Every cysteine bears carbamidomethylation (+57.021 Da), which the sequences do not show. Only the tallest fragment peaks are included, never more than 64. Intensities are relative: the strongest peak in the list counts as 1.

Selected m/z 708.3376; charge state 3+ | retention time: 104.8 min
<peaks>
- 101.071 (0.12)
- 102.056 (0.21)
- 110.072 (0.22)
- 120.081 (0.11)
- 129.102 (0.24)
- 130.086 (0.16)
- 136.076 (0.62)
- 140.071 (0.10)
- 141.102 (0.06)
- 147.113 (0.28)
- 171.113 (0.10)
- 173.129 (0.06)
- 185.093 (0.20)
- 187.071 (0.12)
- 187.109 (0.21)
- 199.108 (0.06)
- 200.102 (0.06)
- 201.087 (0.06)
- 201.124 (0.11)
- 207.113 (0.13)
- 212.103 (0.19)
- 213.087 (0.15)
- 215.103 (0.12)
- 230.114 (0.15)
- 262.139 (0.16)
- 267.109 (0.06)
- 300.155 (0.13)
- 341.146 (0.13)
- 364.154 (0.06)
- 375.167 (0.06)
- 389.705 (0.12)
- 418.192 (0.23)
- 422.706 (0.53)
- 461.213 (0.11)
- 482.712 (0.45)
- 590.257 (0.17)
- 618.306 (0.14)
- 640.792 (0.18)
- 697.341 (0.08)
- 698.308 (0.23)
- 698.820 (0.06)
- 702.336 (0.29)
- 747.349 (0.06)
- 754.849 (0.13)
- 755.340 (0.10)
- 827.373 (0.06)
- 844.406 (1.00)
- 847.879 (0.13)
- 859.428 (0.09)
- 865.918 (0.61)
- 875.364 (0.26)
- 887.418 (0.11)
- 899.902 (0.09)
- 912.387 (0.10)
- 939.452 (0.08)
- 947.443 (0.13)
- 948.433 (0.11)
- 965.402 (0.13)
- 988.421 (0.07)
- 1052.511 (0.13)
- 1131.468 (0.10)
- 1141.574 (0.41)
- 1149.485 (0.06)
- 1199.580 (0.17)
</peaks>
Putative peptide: QTYPPEHEPSIPENLEDK
Certainty: high
Molecular formula: C93H139N23O34
Monoisotopic mass: 2121.9855 Da
Precursor mass error: +2.6 ppm
Protein match: Phosphatidylinositol 4,5-bisphosphate 3-kinase catalytic subunit beta isoform (PIK3CB, P42338)
Protein positions: 174-191
Taxon: Homo sapiens
Observed mass: 2121.991 Da
Order taken from the database: Q1-T2, P4-E8, P9-I11, N14-E16
Labelled peaks: {"844.406": "y(7)", "136.076": "immonium Y", "865.918": "y(15)^2+", "422.706": "y(7)^2+", "482.712": "b(8)-H2O^2+", "1141.574": "y(10)", "702.336": "parent-H2O^3+", "147.113": "y(1)", "129.102": "y(1)-H2O", "698.308": "b(6)-H2O", "418.192": "b(7)-H2O^2+", "110.072": "immonium H", "102.056": "immonium E", "185.093": "int PS", "212.103": "b(2)-H2O", "590.257": "int PPEHE", "130.086": "y(1)-NH3", "262.139": "y(2)", "213.087": "b(2)-NH3", "230.114": "b(2)", "618.306": "y(5)", "965.402": "b(8)-NH3", "341.146": "int PEN", "947.443": "y(16)^2+", "101.071": "a(1)", "461.213": "int PPEH", "201.124": "int SI", "1149.485": "b(10)-NH3", "827.373": "y(7)-NH3", "267.109": "int EH", "173.129": "int SI-CO", "375.167": "b(3)-H2O", "747.349": "y(6)"}

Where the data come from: Sample from Homo sapiens. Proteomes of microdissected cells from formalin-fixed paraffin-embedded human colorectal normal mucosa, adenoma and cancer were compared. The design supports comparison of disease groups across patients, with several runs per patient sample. Experimental condition: material: colorectal tissue, microdissected cells (FFPE); clinical group: adenoma. The protease used was trypsin. Fragmentation used: HCD.